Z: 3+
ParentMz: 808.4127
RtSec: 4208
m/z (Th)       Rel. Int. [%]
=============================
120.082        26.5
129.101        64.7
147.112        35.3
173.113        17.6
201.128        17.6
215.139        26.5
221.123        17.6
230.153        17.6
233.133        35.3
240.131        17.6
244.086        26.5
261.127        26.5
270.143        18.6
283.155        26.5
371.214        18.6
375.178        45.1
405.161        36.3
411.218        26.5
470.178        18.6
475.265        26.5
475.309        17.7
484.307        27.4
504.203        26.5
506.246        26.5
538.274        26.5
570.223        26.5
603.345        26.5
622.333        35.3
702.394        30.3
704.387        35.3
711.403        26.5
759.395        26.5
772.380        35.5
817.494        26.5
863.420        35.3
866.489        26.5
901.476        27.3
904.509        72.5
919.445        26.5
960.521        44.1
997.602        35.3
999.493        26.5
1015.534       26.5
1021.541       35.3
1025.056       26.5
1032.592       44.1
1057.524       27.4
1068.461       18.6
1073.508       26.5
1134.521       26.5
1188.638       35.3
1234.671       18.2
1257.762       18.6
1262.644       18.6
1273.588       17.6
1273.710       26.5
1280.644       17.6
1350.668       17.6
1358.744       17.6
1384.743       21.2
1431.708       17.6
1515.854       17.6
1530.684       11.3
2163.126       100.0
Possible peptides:
#1 M[+15.9949]LNESTSEIEKLQSLTQNLTK | confident
PTMs: oxidation on M1
Calculated mass: 2422.2261 Da
Precursor mass error: -4.1 ppm
Cleavages seen: 10 of 20
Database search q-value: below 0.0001
Measured neutral mass: 2422.216 Da
Order not fixed by the main ion series: M1-L2, S5-T6, S7-E8, I9-Q13, Q17-T20
Fragment annotation: 129.101: y(1)-H2O, 147.112: y(1), 230.153: y(2)-H2O, 233.133: a(2), 261.127: b(2), 405.161: internal ESTS, 504.203: b(4), 603.345: y(5), 704.387: y(6), 817.494: y(7), 866.489: y(15)^2+, 904.509: y(8), 960.521: y(17)^2+, 1015.534: y(9)-NH3, 1025.056: y(18)^2+, 1515.854: y(13), 2163.126: y(19)

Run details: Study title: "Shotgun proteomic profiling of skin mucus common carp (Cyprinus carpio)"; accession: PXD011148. Origin (species): Cyprinus carpio. The sample: material: skin mucus; treatment: Ichthyophthirius multifiliis exposure by cohabitation; time: 1 day post-exposure; group: exposed 1 day. The protease here was trypsin. Instrument used: TripleTOF 5600.